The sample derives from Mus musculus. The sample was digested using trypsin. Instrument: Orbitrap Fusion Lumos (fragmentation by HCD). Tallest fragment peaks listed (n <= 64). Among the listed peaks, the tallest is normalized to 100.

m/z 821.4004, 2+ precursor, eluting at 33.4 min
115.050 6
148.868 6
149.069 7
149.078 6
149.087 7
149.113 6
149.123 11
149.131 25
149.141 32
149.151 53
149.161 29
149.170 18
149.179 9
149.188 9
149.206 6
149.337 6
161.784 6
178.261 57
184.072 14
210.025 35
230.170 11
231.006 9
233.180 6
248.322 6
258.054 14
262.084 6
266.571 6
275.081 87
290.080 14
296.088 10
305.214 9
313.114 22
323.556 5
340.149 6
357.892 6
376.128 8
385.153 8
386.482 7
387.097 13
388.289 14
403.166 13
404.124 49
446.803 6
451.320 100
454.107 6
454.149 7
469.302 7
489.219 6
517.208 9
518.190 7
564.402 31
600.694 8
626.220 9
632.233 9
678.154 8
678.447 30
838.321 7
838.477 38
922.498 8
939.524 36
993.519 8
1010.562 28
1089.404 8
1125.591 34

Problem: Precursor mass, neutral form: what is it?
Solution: The calculation (m/z − 1.00728) × 2 returns 1640.786 Da.

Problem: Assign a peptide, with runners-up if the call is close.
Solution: NC(cam)ELDATC(cam)NIK(tmtpro) (0.99)

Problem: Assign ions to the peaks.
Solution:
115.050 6 n/a
148.868 6 n/a
149.069 7 n/a
149.078 6 n/a
149.087 7 n/a
149.113 6 n/a
149.123 11 n/a
149.131 25 n/a
149.141 32 n/a
149.151 53 n/a
149.161 29 n/a
149.170 18 n/a
149.179 9 n/a
149.188 9 n/a
149.206 6 n/a
149.337 6 n/a
161.784 6 n/a
178.261 57 n/a
184.072 14 n/a
210.025 35 n/a
230.170 11 n/a
231.006 9 n/a
233.180 6 n/a
248.322 6 n/a
258.054 14 b2-17
262.084 6 int(TC(cam))
266.571 6 n/a
275.081 87 b2
290.080 14 int(C(cam)E)
296.088 10 n/a
305.214 9 cleaved tag
313.114 22 n/a
323.556 5 n/a
340.149 6 n/a
357.892 6 n/a
376.128 8 a3
385.153 8 int(C(cam)EL-18)
386.482 7 n/a
387.097 13 b3-17
388.289 14 n/a
403.166 13 int(C(cam)EL)
404.124 49 b3
446.803 6 n/a
451.320 100 y1
454.107 6 n/a
454.149 7 n/a
469.302 7 n/a
489.219 6 n/a
517.208 9 b4
518.190 7 int(C(cam)ELD)
564.402 31 y2
600.694 8 n/a
626.220 9 n/a
632.233 9 b5
678.154 8 n/a
678.447 30 y3
838.321 7 n/a
838.477 38 y4
922.498 8 y5-17
939.524 36 y5
993.519 8 n/a
1010.562 28 y6
1089.404 8 n/a
1125.591 34 y7

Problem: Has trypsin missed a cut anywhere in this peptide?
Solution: Count: 0.